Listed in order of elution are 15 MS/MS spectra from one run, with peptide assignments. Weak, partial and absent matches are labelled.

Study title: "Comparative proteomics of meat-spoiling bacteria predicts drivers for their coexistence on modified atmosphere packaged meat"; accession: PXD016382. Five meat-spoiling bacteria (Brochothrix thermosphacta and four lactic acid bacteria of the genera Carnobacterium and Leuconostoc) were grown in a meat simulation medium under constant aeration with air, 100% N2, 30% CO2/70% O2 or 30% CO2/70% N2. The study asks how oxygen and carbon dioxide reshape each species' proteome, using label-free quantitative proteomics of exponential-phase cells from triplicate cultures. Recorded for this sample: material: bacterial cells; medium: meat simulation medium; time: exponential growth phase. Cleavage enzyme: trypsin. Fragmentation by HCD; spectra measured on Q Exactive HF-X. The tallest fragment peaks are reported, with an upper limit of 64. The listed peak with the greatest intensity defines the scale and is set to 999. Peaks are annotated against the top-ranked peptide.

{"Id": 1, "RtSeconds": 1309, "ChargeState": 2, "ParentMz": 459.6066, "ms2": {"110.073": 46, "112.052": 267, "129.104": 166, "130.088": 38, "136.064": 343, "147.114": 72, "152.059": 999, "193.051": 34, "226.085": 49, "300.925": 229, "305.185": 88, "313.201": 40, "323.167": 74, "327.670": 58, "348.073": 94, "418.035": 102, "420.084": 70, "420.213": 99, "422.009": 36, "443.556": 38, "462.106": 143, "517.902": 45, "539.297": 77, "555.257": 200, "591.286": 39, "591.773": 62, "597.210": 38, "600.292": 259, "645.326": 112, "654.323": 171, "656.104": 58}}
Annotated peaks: no assignments
Likeliest peptide: unidentified

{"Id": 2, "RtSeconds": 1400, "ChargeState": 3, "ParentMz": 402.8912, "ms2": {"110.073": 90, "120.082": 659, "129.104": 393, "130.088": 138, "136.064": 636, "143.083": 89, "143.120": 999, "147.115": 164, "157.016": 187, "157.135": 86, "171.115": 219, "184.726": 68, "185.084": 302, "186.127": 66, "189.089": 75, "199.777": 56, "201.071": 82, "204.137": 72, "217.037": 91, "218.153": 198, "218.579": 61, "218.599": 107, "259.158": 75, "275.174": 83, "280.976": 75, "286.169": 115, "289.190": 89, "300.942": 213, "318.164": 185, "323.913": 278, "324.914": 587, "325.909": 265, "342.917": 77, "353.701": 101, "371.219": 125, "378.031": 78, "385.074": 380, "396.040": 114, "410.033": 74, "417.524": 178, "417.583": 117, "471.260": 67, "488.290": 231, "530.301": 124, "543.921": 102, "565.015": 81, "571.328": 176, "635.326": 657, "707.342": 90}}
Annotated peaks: no assignments
Likeliest peptide: no confident match

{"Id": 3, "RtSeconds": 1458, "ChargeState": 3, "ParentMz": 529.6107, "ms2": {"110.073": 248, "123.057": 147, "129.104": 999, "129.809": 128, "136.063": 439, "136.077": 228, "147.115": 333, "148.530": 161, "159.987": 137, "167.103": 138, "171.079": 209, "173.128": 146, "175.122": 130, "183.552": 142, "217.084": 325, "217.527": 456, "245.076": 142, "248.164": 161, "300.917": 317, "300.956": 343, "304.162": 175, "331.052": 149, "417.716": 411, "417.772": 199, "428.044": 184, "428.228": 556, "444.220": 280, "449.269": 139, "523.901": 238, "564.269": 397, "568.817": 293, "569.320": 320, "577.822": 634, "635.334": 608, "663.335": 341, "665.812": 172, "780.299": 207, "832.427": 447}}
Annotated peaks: no assignments
Likeliest peptide: no peptide assigned

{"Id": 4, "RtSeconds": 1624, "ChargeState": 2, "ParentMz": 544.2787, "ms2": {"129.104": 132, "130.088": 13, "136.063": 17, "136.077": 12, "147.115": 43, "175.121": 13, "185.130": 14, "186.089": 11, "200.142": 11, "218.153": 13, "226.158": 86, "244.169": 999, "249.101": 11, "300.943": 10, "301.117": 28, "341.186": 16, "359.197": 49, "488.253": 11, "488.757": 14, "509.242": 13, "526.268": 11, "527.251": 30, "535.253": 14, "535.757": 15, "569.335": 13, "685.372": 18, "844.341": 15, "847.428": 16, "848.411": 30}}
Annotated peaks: y1-H2O (129.104) | y1-NH3 (130.088) | y1 (147.115) | b3-H2O (341.186) | b3 (359.197) | precursor-NH3++ (535.757)
Likeliest peptide: KETNQEPNK (confidence 0.25)

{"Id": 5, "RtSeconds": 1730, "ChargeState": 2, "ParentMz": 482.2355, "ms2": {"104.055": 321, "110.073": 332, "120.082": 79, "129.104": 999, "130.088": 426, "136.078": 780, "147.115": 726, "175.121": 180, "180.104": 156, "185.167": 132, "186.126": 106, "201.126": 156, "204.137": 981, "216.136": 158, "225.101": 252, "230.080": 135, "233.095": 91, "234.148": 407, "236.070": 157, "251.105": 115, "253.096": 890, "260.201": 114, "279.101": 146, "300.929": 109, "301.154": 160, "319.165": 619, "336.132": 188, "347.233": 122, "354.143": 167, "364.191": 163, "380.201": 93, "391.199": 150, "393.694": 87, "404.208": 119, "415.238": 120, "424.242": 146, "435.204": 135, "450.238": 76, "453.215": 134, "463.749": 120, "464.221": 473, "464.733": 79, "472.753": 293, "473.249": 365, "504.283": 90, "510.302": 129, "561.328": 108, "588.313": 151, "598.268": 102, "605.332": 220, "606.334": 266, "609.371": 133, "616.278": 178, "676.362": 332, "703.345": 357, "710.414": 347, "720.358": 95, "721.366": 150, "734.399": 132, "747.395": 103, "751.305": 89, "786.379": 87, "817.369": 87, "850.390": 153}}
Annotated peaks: no assignments
Likeliest peptide: unknown

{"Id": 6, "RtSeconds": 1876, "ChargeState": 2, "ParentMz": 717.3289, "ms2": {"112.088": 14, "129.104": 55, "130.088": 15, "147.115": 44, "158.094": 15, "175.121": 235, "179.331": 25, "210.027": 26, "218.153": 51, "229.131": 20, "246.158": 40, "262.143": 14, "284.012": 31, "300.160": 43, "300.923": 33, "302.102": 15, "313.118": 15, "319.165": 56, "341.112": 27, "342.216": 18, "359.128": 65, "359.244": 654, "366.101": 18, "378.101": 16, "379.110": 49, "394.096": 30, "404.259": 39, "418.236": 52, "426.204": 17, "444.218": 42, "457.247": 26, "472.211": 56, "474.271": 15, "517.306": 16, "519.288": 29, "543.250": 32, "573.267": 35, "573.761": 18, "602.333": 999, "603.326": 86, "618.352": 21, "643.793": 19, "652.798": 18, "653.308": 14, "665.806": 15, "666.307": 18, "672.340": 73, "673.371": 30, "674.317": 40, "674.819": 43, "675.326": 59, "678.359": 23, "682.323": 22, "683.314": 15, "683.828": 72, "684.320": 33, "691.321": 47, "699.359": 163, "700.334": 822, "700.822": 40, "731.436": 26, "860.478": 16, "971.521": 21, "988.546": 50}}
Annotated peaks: no assignments
Likeliest peptide: not identified

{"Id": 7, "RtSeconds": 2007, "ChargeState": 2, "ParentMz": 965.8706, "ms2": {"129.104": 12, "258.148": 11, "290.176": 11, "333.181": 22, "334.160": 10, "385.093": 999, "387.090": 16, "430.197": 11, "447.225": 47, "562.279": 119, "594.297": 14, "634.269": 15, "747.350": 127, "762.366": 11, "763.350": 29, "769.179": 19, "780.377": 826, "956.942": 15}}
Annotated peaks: no assignments
Likeliest peptide: none found

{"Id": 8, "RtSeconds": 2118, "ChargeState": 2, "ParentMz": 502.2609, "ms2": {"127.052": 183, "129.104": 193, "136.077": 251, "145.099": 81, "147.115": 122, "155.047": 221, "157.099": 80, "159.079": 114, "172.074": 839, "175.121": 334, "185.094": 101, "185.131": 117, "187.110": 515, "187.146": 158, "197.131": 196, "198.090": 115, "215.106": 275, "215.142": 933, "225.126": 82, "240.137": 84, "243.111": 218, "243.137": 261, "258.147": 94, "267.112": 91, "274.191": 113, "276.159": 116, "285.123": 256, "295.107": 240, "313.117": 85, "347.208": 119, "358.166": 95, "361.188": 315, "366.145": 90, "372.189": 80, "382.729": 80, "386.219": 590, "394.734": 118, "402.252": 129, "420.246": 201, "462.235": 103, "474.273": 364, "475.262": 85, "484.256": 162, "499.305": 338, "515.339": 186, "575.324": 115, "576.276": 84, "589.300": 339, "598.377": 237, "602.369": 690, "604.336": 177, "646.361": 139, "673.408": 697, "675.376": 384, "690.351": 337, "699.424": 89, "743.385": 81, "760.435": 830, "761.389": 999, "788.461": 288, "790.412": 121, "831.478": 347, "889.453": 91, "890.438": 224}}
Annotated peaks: y1 (175.121) | a2 (215.142) | b2-H2O (225.126) | b2 (243.137) | y3 (361.188) | y7-H2O++ (372.189) | y4 (474.273) | y5 (589.300) | y6 (690.351) | y7-H2O (743.385) | y7 (761.389)
Likeliest peptide: ELATDIGER (confidence 0.95)
Calculated mass: 1002.4982 Da
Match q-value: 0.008
Likely also present: GNASASLNLR, charge 2, m/z 501.78; its peaks: b2 (172.074) | b3 (243.111) | y3 (402.252) | y4 (515.339) | y5 (602.369) | y6 (673.408) | y8 (831.478)

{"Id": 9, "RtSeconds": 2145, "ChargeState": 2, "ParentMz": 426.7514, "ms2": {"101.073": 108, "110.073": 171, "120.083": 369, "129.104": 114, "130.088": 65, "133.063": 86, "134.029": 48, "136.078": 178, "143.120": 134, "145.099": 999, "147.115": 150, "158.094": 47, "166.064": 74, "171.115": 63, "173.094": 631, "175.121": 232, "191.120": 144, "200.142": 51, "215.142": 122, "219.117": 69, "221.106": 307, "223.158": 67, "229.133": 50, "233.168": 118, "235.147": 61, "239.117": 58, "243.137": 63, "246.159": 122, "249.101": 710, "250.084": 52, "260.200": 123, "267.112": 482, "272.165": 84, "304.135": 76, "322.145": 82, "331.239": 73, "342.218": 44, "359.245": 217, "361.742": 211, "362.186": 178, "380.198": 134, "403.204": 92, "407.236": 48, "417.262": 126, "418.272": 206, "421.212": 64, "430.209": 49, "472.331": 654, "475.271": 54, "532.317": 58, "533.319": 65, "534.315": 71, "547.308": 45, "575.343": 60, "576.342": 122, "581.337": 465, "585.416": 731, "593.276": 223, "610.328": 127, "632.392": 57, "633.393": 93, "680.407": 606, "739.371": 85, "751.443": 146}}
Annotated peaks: y1-NH3 (130.088) | imm Y (136.078) | y1 (147.115) | b2 (215.142) | y2 (260.200)
Likeliest peptide: ITTYNLK (confidence 0.45)

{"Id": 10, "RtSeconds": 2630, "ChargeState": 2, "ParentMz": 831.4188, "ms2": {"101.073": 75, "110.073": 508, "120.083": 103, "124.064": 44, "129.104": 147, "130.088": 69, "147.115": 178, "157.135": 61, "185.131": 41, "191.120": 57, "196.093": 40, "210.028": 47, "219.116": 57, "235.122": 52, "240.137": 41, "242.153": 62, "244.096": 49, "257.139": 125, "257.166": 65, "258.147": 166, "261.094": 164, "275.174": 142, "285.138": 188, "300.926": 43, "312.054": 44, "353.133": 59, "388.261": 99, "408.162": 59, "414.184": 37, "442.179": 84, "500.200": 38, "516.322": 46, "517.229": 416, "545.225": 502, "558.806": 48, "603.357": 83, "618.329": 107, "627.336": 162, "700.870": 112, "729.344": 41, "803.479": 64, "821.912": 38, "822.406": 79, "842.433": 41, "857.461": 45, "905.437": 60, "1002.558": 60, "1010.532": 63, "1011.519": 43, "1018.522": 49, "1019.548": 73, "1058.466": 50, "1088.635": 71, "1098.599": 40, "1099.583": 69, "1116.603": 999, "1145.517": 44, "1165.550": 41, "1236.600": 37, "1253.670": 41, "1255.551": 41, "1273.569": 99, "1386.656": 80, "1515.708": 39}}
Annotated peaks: no assignments
Likeliest peptide: unknown

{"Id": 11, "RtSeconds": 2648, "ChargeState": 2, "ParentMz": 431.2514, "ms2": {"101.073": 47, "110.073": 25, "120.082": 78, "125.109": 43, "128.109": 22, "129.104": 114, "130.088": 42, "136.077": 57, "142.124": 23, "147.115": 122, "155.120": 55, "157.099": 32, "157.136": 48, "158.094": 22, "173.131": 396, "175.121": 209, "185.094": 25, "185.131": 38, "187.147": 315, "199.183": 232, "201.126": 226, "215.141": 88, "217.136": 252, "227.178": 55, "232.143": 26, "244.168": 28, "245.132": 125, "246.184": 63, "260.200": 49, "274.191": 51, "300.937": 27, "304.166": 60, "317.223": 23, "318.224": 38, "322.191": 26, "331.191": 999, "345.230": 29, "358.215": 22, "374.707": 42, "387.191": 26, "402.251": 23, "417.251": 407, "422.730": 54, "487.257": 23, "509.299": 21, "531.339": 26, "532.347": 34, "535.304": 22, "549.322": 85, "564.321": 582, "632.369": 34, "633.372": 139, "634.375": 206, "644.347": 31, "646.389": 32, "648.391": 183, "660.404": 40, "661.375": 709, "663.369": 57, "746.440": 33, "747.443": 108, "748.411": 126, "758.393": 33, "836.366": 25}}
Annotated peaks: imm F (120.082) | int. SP-CO (157.099) | y1-NH3 (158.094) | a2 (173.131) | y1 (175.121) | int. SP (185.094) | b2 (201.126) | int. PF-CO (217.136) | int. PF (245.132) | y2 (304.166) | y5++ (331.191) | int. PFL (358.215) | y6++ (374.707) | y3 (417.251) | y4 (564.321) | y5-NH3 (644.347) | y5 (661.375) | y6 (748.411)
Likeliest peptide: LSPFLER (confidence 0.95)
Calculated mass: 860.4756 Da
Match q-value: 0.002

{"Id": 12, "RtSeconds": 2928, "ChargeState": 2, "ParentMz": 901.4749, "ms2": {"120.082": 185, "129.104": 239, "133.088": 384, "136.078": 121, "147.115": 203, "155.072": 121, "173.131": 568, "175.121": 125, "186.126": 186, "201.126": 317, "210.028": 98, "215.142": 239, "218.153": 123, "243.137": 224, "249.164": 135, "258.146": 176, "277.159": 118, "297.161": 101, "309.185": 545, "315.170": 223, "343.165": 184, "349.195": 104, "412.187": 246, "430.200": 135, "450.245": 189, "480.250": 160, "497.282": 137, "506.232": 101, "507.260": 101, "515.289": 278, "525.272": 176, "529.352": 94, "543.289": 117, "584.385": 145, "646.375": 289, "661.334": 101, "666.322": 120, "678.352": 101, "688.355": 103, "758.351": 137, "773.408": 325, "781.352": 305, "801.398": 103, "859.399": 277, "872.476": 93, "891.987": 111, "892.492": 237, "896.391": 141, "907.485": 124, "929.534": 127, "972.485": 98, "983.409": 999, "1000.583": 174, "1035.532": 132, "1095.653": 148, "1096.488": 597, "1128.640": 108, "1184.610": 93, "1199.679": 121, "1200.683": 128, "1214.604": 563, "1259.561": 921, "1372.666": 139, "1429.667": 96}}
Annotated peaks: no assignments
Likeliest peptide: no peptide assigned

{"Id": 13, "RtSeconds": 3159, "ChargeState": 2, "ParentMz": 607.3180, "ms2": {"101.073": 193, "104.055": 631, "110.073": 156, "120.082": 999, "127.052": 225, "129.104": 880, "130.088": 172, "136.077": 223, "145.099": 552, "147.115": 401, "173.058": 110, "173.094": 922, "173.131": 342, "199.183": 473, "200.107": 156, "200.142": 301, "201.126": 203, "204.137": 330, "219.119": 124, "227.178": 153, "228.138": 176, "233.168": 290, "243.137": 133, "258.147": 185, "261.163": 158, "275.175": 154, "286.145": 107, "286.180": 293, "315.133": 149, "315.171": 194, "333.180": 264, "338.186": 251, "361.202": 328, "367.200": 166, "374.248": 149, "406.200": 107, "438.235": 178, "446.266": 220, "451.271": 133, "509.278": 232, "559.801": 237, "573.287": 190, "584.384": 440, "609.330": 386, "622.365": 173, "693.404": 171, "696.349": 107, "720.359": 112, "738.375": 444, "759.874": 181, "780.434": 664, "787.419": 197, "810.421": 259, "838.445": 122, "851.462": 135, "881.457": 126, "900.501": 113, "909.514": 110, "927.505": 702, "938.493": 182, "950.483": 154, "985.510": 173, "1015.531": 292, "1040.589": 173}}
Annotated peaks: no assignments
Likeliest peptide: unknown

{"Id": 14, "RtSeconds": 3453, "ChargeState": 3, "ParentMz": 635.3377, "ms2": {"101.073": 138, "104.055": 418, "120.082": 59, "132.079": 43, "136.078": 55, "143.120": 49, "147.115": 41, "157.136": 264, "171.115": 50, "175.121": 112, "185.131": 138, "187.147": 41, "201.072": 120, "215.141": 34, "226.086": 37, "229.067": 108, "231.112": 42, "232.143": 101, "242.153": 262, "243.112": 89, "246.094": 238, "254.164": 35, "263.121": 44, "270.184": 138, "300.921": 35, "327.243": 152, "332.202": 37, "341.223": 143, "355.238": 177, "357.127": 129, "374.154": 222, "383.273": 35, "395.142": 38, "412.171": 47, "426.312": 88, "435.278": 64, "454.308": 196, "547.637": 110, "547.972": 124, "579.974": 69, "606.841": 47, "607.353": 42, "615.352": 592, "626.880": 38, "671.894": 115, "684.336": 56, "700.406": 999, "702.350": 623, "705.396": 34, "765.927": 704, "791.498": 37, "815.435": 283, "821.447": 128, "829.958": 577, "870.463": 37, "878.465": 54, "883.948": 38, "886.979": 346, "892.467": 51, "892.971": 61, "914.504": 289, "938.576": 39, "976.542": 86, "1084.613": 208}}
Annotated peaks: no assignments
Likeliest peptide: unidentified

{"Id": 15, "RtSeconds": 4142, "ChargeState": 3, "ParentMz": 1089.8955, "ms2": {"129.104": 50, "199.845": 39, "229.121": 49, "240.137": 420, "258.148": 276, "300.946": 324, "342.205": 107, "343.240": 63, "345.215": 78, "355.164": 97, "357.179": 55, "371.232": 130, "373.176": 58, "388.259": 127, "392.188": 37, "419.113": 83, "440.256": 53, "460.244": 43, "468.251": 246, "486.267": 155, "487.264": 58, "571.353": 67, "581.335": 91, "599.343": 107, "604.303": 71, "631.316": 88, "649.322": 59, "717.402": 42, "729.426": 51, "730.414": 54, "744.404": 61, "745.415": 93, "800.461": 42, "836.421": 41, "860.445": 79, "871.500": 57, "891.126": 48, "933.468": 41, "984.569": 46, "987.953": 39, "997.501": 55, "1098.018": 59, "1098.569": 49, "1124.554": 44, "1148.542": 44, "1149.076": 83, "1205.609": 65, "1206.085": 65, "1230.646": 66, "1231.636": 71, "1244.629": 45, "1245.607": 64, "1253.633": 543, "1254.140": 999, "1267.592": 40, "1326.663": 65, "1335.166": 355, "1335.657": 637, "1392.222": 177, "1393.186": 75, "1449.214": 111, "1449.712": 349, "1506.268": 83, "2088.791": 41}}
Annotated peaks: y1-H2O (129.104) | b3-H2O (240.137) | b3 (258.148) | int. IID (342.205) | int. LDQ (357.179) | b4 (371.232) | y3 (388.259) | int. DIY (392.188) | b5-H2O (468.251) | a6 (571.353) | b6-H2O (581.335) | b6 (599.343) | b7-H2O (744.404) | y6 (745.415) | y7 (860.445) | y21-H2O++ (1244.629) | y21++ (1253.633) | y21++ iso1 (1254.140) | b23++ (1326.663) | y22++ (1335.166) | y22++ iso1 (1335.657) | y24++ (1449.214) | y24++ iso1 (1449.712)
Likeliest peptide: GSIIDIYPLTSDEPIRLDFFDDELDQLK (confidence 0.90)
Calculated mass: 3266.6235 Da
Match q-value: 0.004